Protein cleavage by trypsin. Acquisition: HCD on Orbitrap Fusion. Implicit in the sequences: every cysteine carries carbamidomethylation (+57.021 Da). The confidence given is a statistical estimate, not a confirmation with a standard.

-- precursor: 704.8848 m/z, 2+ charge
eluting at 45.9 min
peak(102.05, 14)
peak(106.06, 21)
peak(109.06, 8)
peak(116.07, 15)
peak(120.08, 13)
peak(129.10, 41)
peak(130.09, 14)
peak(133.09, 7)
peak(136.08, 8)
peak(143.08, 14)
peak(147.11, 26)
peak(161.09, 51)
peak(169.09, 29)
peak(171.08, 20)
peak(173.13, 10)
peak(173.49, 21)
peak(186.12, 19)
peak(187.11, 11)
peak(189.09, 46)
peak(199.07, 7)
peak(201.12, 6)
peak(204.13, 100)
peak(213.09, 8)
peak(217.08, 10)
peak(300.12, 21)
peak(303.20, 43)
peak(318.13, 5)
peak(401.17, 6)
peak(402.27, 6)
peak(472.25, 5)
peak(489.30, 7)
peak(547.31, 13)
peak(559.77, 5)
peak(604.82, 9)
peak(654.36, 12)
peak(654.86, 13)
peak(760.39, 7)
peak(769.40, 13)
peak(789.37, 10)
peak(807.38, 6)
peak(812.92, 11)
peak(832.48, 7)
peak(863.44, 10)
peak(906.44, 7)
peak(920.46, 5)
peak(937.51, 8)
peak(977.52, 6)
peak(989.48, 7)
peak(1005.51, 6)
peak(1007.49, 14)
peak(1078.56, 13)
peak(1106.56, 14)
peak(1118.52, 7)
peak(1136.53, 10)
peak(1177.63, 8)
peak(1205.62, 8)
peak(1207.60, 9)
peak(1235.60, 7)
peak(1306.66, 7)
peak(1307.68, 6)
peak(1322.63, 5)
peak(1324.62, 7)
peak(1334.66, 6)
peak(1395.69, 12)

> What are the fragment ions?
imm(F) 120.08, y1-H2O 129.10, y1-NH3 130.09, y1 147.11, a2 173.13, y2-H2O 186.12, y2-NH3 187.11, b2 201.12, y2 204.13, y3 303.20, y4 402.27, b4 472.25, y5 489.30, y10(2+) 547.31, y11(2+) 604.82, y12(2+) 654.36, y12(2+)+i 654.86, b8 920.46, y9 937.51, b9-H2O 989.48, b9 1007.49, a10 1078.56, b10 1106.56, a11 1177.63, b11 1205.62

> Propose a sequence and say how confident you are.
TVDRPFGFSVVGK
Probability correct: 0.99
Runners-up: none found